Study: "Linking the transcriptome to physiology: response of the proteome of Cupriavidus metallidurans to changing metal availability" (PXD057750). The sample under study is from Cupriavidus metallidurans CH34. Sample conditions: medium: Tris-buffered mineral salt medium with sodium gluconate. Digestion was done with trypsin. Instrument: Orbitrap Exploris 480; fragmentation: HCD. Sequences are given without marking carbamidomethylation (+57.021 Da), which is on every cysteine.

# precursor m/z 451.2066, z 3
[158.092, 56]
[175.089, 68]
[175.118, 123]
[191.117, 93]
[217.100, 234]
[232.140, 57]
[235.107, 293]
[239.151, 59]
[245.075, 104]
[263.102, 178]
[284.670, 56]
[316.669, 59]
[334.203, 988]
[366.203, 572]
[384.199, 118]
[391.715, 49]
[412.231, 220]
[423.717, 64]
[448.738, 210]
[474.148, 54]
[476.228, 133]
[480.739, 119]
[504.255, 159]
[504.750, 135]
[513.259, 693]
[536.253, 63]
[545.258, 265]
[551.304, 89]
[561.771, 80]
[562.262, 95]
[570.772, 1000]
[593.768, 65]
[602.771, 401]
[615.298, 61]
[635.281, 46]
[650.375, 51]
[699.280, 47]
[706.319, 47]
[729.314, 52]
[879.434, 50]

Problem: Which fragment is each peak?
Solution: y1-NH3 = 158.092 | y1 = 175.118 | y2 = 232.140 | a2 = 235.107 | b2 = 263.102 | y5-CH4SO^2 = 284.670 | y5^2 = 316.669 | y6-CH4SO^2 = 334.203 | y6^2 = 366.203 | y7-CH4SO^2 = 391.715 | y4-CH4SO = 412.231 | y7^2 = 423.717 | y8-CH4SO^2 = 448.738 | int. DEND = 474.148 | y4 = 476.228 | y8^2 = 480.739 | y9-CH4SO^2 = 513.259 | y9-H2O^2 = 536.253 | y9^2 = 545.258 | y10-CH4SO^2 = 570.772 | y10-H2O^2 = 593.768 | y10^2 = 602.771 | y5-NH3 = 615.298

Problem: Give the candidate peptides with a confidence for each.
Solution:
1. FDENDVRPM(ox)GR [99%]

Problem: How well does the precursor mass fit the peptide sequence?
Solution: Error -0.5 ppm vs. calculated m/z 451.2068.

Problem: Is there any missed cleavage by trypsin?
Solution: No missed cleavages.

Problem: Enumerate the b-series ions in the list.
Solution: b2.